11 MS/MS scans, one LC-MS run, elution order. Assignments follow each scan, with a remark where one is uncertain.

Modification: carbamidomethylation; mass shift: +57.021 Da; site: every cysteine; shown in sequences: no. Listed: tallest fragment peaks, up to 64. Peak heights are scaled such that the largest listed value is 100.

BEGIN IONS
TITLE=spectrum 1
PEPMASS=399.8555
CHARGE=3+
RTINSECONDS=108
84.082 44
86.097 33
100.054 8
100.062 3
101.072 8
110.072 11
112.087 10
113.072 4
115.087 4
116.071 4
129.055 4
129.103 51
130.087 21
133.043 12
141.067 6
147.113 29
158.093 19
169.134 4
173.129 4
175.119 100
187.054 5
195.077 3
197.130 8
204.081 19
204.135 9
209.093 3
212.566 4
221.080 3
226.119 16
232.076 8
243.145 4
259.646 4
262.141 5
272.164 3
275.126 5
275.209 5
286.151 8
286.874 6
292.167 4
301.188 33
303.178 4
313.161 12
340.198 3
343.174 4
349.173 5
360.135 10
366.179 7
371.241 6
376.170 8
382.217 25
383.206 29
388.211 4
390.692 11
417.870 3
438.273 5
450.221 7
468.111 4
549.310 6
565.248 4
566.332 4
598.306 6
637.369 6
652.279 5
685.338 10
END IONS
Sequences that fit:
#1 LHHSASDTSDK, almost certain
Protein match: Rho GTPase-activating protein 15 (ARHGAP15, Q53QZ3)
Measured neutral mass: 1196.545 Da
Peak identities:
mz,ion
84.08,imm K-NH3
86.10,imm L/I
110.07,imm H
129.10,y1-H2O
130.09,y1-NH3
147.11,y1
262.14,y2
349.17,y3
388.21,b3
450.22,y4
565.25,y5
652.28,y6

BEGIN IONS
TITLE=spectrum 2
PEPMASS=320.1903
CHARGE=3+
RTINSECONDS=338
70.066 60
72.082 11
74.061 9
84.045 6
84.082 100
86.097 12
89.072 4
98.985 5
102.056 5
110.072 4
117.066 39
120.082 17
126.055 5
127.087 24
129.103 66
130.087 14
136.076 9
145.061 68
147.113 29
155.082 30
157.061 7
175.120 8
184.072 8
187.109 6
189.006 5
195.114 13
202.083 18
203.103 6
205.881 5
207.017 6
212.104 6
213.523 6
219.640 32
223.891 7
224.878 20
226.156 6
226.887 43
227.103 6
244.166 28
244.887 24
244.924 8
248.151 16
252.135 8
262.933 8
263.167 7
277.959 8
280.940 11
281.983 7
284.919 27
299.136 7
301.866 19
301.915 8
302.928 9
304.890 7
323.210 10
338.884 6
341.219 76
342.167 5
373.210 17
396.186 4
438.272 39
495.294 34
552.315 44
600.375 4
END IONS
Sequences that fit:
#1 KTEVKPEK, more likely than not
Measured neutral mass: 957.549 Da
Peak identities:
mz,ion
70.07,imm P
72.08,imm V
74.06,y1(2+)
84.05,imm E-H2O
84.08,imm K-NH3
102.06,imm E
129.10,y1-H2O
130.09,y1-NH3
147.11,y1
187.11,y3(2+)
342.17,b3-NH3
373.21,y3
600.38,y5
Likely interfering peptide: SGGPPPK/2 at m/z 320.18, with b2 145.06, b3 202.08, y2 244.17, b4 299.14, y3 341.22, y4 438.27, y5 495.29, y6 552.32

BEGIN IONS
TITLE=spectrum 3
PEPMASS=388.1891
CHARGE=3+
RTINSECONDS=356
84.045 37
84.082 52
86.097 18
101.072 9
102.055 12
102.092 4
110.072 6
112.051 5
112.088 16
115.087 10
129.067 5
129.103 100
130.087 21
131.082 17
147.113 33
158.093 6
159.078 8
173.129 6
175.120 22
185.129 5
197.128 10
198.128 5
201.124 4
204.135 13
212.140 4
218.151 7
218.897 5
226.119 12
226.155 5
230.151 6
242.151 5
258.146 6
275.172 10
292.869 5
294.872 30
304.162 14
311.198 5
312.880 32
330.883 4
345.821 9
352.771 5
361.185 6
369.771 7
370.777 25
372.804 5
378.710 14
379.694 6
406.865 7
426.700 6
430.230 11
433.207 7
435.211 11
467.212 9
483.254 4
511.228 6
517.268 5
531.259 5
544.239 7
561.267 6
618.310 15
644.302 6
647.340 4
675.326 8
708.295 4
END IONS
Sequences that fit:
#1 TKPQM[Oxidation]QEER, highly likely
Protein match: U5 small nuclear ribonucleoprotein 200 kDa helicase (SNRNP200, O75643)
Measured neutral mass: 1161.545 Da
Peak identities:
mz,ion
84.05,imm E-H2O
84.08,imm K-NH3
101.07,imm Q
102.06,imm E
112.09,imm R-NH3
158.09,y1-NH3
175.12,y1
212.14,b2-H2O
230.15,b2
304.16,y2
433.21,y3
435.21,y7-CH4SO(2+)
467.21,y7(2+)
531.26,y8(2+)
544.24,y4-NH3
561.27,y4
644.30,y5-CH4SO
708.30,y5

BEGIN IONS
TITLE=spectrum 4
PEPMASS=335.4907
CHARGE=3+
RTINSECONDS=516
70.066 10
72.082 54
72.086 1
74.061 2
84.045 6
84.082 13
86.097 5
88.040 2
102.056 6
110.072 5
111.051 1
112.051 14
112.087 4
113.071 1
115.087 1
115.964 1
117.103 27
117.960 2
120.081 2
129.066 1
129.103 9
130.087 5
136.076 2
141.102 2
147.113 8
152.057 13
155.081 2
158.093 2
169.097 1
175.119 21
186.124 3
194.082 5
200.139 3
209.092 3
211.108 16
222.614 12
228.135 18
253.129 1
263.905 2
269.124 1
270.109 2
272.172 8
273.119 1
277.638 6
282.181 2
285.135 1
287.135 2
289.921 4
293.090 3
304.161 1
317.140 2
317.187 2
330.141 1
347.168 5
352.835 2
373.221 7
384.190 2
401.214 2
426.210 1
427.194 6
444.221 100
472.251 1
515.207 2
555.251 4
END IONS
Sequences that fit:
#1 RCESAEPR, highly likely
Protein match: Pre-mRNA-processing factor 6 (PRPF6, O94906)
Measured neutral mass: 1003.450 Da
Peak identities:
mz,ion
70.07,imm P
84.05,imm E-H2O
102.06,imm E
112.09,imm R-NH3
158.09,y1-NH3
175.12,y1
272.17,y2
317.14,b2
384.19,y3-NH3
401.21,y3
472.25,y4
515.21,b4-H2O

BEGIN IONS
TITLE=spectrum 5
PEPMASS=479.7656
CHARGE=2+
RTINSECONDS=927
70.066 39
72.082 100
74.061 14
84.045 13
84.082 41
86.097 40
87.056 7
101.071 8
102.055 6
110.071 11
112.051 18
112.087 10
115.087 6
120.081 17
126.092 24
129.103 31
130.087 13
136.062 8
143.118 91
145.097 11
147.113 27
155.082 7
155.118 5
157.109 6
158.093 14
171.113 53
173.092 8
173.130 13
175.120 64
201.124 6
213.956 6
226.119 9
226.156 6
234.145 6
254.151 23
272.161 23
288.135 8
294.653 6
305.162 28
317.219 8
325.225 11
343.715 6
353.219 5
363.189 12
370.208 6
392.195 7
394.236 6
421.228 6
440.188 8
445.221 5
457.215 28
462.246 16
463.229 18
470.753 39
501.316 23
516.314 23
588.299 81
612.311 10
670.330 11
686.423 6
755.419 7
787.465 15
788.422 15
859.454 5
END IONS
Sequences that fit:
#1 VATVPQSEK, almost certain
Protein match: Death-inducer obliterator 1 (DIDO1, Q9BTC0)
Measured neutral mass: 957.517 Da
Peak identities:
mz,ion
70.07,imm P
72.08,imm V
74.06,imm T
84.05,imm E-H2O
84.08,imm K-NH3
101.07,imm Q
102.06,imm E
129.10,y1-H2O
130.09,y1-NH3
143.12,a2
145.10,int(AT-CO)
147.11,y1
155.08,int(AT-H2O)
171.11,b2
173.09,int(AT)
173.13,int(TV-CO)
201.12,int(TV)
226.12,int(PQ)
254.15,b3-H2O
272.16,b3
294.65,y5(2+)
353.22,b4-H2O
363.19,y3
421.23,y8-H2O(2+)
588.30,y5
788.42,y7
859.45,y8

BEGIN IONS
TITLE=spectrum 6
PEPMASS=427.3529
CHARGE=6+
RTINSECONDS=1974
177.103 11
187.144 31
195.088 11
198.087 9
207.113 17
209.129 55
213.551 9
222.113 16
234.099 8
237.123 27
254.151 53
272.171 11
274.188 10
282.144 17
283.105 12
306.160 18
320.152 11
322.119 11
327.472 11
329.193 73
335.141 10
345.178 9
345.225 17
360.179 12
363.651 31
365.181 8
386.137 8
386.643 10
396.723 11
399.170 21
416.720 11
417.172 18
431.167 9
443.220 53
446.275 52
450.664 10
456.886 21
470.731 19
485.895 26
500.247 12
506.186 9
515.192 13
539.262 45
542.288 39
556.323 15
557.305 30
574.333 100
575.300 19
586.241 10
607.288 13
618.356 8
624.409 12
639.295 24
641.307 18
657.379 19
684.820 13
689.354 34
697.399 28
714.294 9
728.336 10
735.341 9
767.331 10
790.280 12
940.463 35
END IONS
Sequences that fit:
#1 GM[Oxidation]GGHGYGGAGDASSGFHGGHFVHMR, highly likely
Protein match: Heterogeneous nuclear ribonucleoprotein H3 (HNRNPH3, P31942)
Measured neutral mass: 2558.074 Da
Peak identities:
mz,ion
198.09,b3-CH4SO
222.11,y3(2+)
306.16,y2
345.18,y5(2+)
386.64,b9-H2O(2+)
431.17,b10(2+)
443.22,y3
456.89,y12(3+)
470.73,y8(2+)
485.90,y13(3+)
539.26,y9(2+)
542.29,y4
641.31,y11(2+)
684.82,y12(2+)
689.35,y5
728.34,y13(2+)
790.28,b9
940.46,y8

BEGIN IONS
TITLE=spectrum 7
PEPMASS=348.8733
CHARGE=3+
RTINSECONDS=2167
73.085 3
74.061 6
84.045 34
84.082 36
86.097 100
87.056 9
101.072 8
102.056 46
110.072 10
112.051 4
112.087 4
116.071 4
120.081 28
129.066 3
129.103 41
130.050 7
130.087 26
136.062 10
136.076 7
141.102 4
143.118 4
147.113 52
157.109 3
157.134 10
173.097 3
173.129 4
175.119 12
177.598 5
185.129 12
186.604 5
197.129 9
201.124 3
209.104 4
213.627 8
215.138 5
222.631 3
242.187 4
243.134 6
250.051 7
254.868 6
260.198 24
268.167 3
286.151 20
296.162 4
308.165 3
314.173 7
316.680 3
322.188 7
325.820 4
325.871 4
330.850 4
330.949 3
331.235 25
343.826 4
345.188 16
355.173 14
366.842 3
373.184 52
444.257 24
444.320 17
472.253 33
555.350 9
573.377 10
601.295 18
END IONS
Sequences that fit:
#1 RESVELALK, almost certain
Protein match: 17S U2 SnRNP complex component HTATSF1 (HTATSF1, O43719)
Measured neutral mass: 1043.598 Da
Peak identities:
mz,ion
74.06,y1(2+)
84.05,imm E-H2O
84.08,imm K-NH3
86.10,imm L/I
102.06,imm E
112.09,imm R-NH3
129.10,y1-H2O
130.09,y1-NH3
147.11,y1
157.13,int(LA-CO)
185.13,int(LA)
215.14,int(EL-CO)
242.19,y2-H2O
243.13,int(EL)
260.20,y2
286.15,b2
296.16,int(ELA-H2O)
314.17,int(ELA)
331.24,y3
345.19,a3
355.17,b3-H2O
373.18,b3
444.26,a4
444.32,y4
472.25,b4
555.35,y5-H2O
601.30,b5

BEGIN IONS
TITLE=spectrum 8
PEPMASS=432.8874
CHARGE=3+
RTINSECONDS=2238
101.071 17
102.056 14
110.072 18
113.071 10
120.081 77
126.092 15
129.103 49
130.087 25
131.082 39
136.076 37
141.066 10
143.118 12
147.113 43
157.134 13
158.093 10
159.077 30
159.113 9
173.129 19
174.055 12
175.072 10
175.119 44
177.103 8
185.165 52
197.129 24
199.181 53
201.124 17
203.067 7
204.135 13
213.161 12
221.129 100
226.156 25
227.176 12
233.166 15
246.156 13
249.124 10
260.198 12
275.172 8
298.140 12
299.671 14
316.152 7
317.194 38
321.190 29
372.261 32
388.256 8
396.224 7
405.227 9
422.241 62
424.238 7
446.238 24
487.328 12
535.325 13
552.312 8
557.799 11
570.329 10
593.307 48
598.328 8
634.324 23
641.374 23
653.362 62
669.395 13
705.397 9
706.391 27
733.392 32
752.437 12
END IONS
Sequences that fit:
#1 TFDSIVM[Oxidation]DPKK, almost certain
Protein match: Protein disulfide-isomerase A4 (PDIA4, P13667)
Measured neutral mass: 1295.640 Da
Peak identities:
mz,ion
120.08,imm F
129.10,y1-H2O
130.09,y1-NH3
147.11,y1
221.13,a2
249.12,b2
298.14,int(DSI-H2O)
316.15,int(DSI)
372.26,y3
570.33,y5-CH4SO
634.32,y5
669.40,y6-CH4SO
733.39,y6

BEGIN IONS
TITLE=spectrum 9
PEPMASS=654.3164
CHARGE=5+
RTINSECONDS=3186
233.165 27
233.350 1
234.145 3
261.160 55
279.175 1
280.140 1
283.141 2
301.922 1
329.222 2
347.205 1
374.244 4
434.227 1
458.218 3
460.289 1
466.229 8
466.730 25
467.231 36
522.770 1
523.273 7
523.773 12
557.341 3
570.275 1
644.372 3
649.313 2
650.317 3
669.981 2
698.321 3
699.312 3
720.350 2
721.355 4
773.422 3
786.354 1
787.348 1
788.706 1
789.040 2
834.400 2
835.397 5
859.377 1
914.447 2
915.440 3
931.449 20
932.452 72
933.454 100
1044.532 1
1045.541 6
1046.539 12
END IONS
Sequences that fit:
#1 AAHVLMPHESTVEHTHVDINEM[Oxidation]ESPLATR, more likely than not
#2 AAHVLM[Oxidation]PHESTVEHTHVDINEMESPLATR, less likely
Protein match: Cytosolic purine 5'-nucleotidase (NT5C2, P49902)
Measured neutral mass: 3266.546 Da
Peak identities (best match):
mz,ion
279.18,y5(2+)
280.14,b3
347.21,y3
460.29,y4
557.34,y5
644.37,y6
773.42,y7
933.45,y16(2+)
Likely interfering peptide: FLIPNASQAESK/2 at m/z 652.85, with y2 234.15, b2 261.16, b3 374.24, y4 434.23, y6 649.31, y7 720.35, y8 834.40, y9 931.45, y10 1044.53

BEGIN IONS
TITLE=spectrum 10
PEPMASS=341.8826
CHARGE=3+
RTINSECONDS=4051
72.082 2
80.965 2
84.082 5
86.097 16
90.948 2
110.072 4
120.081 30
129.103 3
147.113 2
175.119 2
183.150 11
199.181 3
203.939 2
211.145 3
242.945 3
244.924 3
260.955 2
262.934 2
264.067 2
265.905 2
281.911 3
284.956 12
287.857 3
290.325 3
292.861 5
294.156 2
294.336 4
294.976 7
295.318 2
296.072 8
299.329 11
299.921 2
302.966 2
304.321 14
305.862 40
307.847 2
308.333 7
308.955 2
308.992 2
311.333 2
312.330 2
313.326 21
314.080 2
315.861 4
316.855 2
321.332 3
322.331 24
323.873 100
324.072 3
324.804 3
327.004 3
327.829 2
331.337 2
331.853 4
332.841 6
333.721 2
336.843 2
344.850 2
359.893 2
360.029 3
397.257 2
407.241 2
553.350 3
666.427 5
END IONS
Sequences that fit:
#1 FPILGVHLK, highly likely
Protein match: RAS guanyl-releasing protein 2 (RASGRP2, Q7LDG7)
Measured neutral mass: 1022.626 Da
Peak identities:
mz,ion
72.08,imm V
84.08,imm K-NH3
86.10,imm L/I
110.07,imm H
120.08,imm F
129.10,y1-H2O
147.11,y1
292.86,y8(3+)
333.72,y6(2+)
397.26,y3
553.35,y5
666.43,y6

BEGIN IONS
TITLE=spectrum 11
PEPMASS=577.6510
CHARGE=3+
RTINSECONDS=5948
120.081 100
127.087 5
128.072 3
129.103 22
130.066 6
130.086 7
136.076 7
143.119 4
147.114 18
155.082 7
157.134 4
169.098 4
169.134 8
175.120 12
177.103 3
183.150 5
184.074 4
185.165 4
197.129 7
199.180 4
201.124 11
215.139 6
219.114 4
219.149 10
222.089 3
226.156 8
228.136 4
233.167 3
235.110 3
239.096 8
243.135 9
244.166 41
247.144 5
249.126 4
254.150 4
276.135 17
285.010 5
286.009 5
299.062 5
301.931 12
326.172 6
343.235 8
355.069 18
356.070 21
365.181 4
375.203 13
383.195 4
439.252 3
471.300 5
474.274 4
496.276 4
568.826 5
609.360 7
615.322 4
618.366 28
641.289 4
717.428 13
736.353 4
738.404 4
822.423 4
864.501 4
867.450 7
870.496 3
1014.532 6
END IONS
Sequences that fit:
#1 GPVELLEEFVFQVPK, almost certain
Protein match: Integrator complex subunit 15 (INTS15, Q96N11)
Measured neutral mass: 1729.931 Da
Peak identities:
mz,ion
120.08,imm F
127.09,a2
129.10,y1-H2O
130.09,y1-NH3
147.11,y1
155.08,b2
169.13,int(PV-CO)
197.13,int(PV)
215.14,int(EL-CO)
219.15,int(FV-CO)
226.16,a3
228.14,int(QV)
243.14,int(EL)
244.17,y2
247.14,int(FV)
254.15,b3
276.14,int(FQ)
326.17,int(PVE)
343.24,y3
365.18,b4-H2O
375.20,int(VFQ)
383.20,b4
471.30,y4
474.27,int(VFQV)
496.28,b5
609.36,b6
618.37,y5
717.43,y6
738.40,b7
864.50,y7
867.45,b8
1014.53,b9

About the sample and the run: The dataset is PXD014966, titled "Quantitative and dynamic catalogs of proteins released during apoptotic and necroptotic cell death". The sample was prepared from Homo sapiens. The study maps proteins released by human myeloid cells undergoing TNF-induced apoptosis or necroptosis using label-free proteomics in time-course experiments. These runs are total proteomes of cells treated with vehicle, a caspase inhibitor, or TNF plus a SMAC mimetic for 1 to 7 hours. Urea denaturation and sonication, DTT reduction, iodoacetamide alkylation, LysC/trypsin overnight digestion, C18 StageTip cleanup; label-free LC-MS/MS on Orbitrap instruments. The digest was prepared with trypsin. Fragmentation: HCD.